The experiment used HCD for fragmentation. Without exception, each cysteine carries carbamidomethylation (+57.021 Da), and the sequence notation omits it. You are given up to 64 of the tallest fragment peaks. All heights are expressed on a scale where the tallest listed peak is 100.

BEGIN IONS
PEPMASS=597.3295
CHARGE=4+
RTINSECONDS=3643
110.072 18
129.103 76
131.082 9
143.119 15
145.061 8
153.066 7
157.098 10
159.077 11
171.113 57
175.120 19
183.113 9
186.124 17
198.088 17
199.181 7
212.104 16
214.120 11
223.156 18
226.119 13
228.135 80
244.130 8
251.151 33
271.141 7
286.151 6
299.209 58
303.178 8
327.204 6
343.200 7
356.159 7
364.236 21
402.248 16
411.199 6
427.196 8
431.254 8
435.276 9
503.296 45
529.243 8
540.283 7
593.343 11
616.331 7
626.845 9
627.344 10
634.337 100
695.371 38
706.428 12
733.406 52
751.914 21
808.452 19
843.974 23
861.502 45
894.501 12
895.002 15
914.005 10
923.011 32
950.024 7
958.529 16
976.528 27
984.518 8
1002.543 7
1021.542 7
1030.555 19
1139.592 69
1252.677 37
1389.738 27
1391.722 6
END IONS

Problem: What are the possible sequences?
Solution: LGGVGSAGTALLHIYDKVMTVQR (confidence 99%)

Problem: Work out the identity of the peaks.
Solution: 110.072 = imm. H, 129.103 = int. GV-CO, 131.082 = int. SA-CO, 143.119 = a2, 145.061 = int. GS, 157.098 = int. GV, 159.077 = int. SA, 171.113 = b2, 175.120 = y1, 214.120 = int. GGV, 223.156 = int. LH-CO, 228.135 = b3, 244.130 = int. DK, 251.151 = int. LH, 271.141 = int. GGVG, 286.151 = y2-NH3, 299.209 = a4, 303.178 = y2, 327.204 = b4, 343.200 = int. DKV, 364.236 = int. LLH, 402.248 = y3, 431.254 = y7(2+), 435.276 = int. ALLH, 503.296 = y4, 529.243 = int. HIYD, 616.331 = y5-H2O, 626.845 = y10(2+), 627.344 = y10(2+) iso1, 634.337 = y5, 695.371 = y11(2+), 733.406 = y6, 751.914 = y12(2+), 808.452 = y13(2+), 843.974 = y14(2+), 861.502 = y7, 894.501 = y15(2+), 895.002 = y15(2+) iso1, 914.005 = y16-H2O(2+), 923.011 = y16(2+), 950.024 = y17-NH3(2+), 958.529 = y17(2+), 976.528 = y8, 984.518 = b20-NH3(2+), 1021.542 = y19-H2O(2+), 1030.555 = y19(2+), 1139.592 = y9, 1252.677 = y10, 1389.738 = y11

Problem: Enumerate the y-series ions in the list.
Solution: y1, y2, y3, y4, y5, y6, y7, y8, y9, y10, y11, y12, y13, y14, y15, y16, y17 and y19.

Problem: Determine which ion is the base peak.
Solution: m/z 634.337 is due to y5, that is, the last 5 residues (MTVQR), charge 1+.

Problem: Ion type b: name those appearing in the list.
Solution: b2, b3 and b4.